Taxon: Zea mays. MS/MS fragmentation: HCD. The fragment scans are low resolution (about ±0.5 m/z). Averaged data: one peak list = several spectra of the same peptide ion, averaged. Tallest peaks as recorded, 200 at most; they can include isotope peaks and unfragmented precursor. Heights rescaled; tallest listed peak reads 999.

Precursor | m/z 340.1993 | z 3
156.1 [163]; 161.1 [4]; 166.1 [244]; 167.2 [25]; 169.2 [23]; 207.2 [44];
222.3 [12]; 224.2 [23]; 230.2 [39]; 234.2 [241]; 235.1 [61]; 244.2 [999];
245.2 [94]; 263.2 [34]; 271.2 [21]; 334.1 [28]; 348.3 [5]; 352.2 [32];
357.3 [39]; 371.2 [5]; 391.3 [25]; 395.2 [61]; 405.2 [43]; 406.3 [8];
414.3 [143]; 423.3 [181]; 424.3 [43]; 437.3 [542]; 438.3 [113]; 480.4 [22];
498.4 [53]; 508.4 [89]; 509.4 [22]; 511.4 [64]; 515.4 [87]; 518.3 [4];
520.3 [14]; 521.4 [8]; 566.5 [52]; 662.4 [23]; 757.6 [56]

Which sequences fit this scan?
IHWAPGLPK
How sure: 98%
Lower-ranked matches: none close

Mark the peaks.
234.2 b2-NH3, 244.2 y2, 357.3 y3, 414.3 y4, 437.3 b3, 438.3 b3 13C, 508.4 b4, 509.4 b4 13C, 511.4 y5, 662.4 b6